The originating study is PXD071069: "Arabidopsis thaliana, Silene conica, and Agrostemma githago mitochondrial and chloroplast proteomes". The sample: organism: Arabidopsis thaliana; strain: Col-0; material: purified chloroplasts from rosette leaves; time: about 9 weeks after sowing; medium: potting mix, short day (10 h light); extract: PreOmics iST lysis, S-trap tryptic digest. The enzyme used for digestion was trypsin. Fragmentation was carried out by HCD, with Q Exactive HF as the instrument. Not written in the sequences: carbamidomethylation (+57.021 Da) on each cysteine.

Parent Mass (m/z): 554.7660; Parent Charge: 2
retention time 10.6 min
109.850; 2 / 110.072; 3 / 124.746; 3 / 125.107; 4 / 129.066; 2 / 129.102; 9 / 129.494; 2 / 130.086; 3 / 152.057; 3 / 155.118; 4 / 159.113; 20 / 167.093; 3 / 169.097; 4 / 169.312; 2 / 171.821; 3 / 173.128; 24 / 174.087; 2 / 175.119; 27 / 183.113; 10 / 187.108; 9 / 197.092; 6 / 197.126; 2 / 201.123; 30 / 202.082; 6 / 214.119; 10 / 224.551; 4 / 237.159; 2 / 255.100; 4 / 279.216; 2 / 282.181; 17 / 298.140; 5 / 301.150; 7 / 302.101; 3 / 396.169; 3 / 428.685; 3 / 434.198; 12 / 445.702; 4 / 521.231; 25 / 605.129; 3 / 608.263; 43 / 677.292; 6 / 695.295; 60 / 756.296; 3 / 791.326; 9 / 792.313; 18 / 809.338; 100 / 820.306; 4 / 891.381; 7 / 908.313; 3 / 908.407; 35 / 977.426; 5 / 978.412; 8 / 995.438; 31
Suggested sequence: LSVNSSSGSDR 0.99
Modified residues: none; Formula: C42H73N15O20; Monoisotopic mass: 1107.5156 Da
Identified fragments: {"SV-CO internal": 159.113, "SV-H2O internal": 169.097, "a2": 173.128, "NS-CO internal": 174.087, "y1": 175.119, "b2-H2O": 183.113, "SV internal": 187.108, "b2": 201.123, "NS internal": 202.082, "VN internal": 214.119, "b3-H2O": 282.181, "SVN internal": 301.150, "y8-H2O 2+": 396.169, "y4": 434.198, "y9-H2O 2+": 445.702, "y5": 521.231, "y6": 608.263, "y7": 695.295, "y8-H2O": 791.326, "y8-NH3": 792.313, "y8": 809.338, "y9-NH3": 891.381, "y9": 908.407, "y10-H2O": 977.426, "y10-NH3": 978.412, "y10": 995.438}